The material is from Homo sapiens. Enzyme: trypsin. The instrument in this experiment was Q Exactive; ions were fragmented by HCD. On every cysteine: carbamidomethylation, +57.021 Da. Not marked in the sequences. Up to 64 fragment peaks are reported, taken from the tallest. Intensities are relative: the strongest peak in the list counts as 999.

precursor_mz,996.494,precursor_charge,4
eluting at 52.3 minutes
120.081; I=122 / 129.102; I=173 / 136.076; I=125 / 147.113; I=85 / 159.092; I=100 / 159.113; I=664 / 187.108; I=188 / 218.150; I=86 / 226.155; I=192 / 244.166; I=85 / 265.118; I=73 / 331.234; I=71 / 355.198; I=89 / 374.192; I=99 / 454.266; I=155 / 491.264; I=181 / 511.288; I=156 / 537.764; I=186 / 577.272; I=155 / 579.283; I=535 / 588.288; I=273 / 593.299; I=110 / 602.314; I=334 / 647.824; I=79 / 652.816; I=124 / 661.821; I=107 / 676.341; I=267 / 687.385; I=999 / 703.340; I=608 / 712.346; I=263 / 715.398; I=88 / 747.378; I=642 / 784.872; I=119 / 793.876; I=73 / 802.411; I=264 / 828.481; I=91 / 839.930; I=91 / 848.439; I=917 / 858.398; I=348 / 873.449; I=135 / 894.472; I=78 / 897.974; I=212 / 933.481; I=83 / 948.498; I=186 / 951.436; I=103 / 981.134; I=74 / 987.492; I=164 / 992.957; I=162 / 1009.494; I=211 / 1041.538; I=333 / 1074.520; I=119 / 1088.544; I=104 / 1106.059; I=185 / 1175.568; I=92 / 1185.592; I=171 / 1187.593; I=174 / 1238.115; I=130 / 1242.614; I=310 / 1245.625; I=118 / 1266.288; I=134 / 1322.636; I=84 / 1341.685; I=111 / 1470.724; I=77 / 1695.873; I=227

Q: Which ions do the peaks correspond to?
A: y1 = 147.113, y2 = 218.150, y3 = 331.234, y4 = 491.264, y6 = 687.385, y7 = 802.411, y8 = 873.449, y9 = 987.492, y10 = 1088.544, y11 = 1185.592, y11^2 = 593.299, y12 = 1242.614, y13 = 1341.685, y14 = 1470.724, y16 = 1695.873, y16^2 = 848.439, y17^2 = 897.974, y18^2 = 948.498, y19^2 = 1041.538, y20^2 = 1106.059, y21^2 = 1187.593, y22^2 = 1238.115, y35^3 = 1266.288, b2 = 187.108, b10 = 933.481, y1-18 = 129.102, y16-17^2 = 839.930, a2 = 159.113, internal PK = 226.155, internal TY = 265.118, internal PKE = 355.198, internal VPKE = 454.266, internal PKEVG = 511.288, internal PPSASH = 577.272, immonium F = 120.081, immonium Y = 136.076, immonium W = 159.092

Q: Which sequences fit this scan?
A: SVPPSASHVAPTETFTYEWTVPKEVGPTNADPVCLAK
How sure: firm, 99%
Other contenders: nothing close

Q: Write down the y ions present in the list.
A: y1, y2, y3, y4, y6, y7, y8, y9, y10, y11, y12, y13, y14, y16, y17, y18, y19, y20, y21, y22 and y35.